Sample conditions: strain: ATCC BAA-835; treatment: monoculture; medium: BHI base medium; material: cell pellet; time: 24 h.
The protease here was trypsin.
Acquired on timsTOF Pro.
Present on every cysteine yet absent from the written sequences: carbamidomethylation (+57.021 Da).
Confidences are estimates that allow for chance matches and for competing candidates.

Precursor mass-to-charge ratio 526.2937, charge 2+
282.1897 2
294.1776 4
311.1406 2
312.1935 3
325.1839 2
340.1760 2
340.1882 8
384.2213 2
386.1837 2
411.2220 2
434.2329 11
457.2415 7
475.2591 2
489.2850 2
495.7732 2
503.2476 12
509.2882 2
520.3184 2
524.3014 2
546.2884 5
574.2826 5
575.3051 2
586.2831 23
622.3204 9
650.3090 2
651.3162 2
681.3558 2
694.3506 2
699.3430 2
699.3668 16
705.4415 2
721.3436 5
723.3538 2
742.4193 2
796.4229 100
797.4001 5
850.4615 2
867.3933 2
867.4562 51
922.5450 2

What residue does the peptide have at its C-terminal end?
It is lysine (K).

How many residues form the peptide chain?
9 residues long.

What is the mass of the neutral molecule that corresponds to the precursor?
Taking the proton mass 1.00728 off the m/z and then multiplying by 2 gives 1050.573 Da.

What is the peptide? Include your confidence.
  ALAPLEYFK (99%)

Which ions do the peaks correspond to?
y(2) = 294.1776; internal APLE = 411.2220; y(7)++ = 434.2329; y(3) = 457.2415; internal PLEY = 503.2476; y(4) = 586.2831; y(5)-H2O = 681.3558; y(5) = 699.3668; y(6) = 796.4229; y(7) = 867.4562

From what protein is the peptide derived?
Phage major capsid protein (Amuc_1338, B2UKN9), residues 22 to 30.

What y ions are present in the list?
y2, y3, y4, y5, y6 and y7.

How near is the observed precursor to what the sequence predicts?
Calc. m/z 526.2948, error -2.0 ppm.